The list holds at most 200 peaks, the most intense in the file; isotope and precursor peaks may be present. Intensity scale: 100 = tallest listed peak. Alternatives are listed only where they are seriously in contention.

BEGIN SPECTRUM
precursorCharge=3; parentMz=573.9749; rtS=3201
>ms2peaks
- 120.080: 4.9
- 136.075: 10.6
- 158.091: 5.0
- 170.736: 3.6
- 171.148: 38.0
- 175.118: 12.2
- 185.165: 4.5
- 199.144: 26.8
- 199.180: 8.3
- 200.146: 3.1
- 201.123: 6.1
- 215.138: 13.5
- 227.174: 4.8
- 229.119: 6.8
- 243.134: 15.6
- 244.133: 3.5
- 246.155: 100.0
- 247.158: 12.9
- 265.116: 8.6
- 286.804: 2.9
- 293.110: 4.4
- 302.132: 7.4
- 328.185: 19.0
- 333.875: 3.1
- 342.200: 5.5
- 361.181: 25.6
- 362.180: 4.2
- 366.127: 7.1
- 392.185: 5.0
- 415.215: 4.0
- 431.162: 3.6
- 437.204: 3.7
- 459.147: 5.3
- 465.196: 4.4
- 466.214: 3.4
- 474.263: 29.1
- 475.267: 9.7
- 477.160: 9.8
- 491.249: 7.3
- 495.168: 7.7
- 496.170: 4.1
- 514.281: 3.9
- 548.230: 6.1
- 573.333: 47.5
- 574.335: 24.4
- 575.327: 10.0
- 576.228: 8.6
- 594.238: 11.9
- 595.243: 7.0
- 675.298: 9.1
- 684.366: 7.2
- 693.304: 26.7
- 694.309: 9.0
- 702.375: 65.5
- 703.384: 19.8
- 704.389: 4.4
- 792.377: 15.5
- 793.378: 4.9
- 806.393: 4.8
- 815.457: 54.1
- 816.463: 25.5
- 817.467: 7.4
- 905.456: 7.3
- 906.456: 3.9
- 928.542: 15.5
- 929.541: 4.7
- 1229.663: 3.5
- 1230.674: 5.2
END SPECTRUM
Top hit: VVEYSDVILEVLDAR, 99%
Formula: C77H126N18O26
Calculated monoisotopic mass: 1718.9091 Da
Matched intensity: 79%
From protein: Guanine nucleotide-binding protein-like 3-like protein (GNL3L, Q9NVN8)
Position in protein: 131-145
Precursor neutral mass: 1718.903 Da
Peak assignments: 136.08 = imm(Y), 158.09 = y1-NH3, 171.15 = a2, 175.12 = y1, 199.14 = b2, 199.18 = internal IL-CO, 200.15 = b2 isotope, 201.12 = internal VE-CO, 215.14 = internal LE-CO, 227.17 = internal IL, 229.12 = internal VE, 243.13 = internal LE, 246.16 = y2, 247.16 = y2 isotope, 265.12 = internal EY-CO, 293.11 = internal EY, 302.13 = internal SDV, 328.19 = b3, 342.20 = internal LEV, 361.18 = y3, 366.13 = internal YSD, 415.22 = internal SDVI, 465.20 = internal YSDV, 474.26 = y4, 475.27 = y4 isotope, 491.25 = b4, 495.17 = internal EYSD, 496.17 = internal EYSD isotope, 675.30 = b6-H2O, 684.37 = y6-H2O, 693.30 = b6, 694.31 = b6 isotope, 702.38 = y6, 703.38 = y6 isotope, 704.39 = y6 2nd isotope, 792.38 = b7, 793.38 = b7 isotope, 815.46 = y7, 816.46 = y7 isotope, 817.47 = y7 2nd isotope, 905.46 = b8, 906.46 = b8 isotope, 928.54 = y8, 929.54 = y8 isotope, 1229.66 = y11, 1230.67 = y11 isotope

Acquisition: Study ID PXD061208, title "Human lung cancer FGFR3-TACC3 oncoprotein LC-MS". The sample material stems from Homo sapiens. Experimental condition: strain: A549; material: cell lysate immunoprecipitate; extract: anti-FLAG immunoprecipitation. Digested with trypsin. Which instrument and fragmentation? Orbitrap Exploris 480 and HCD.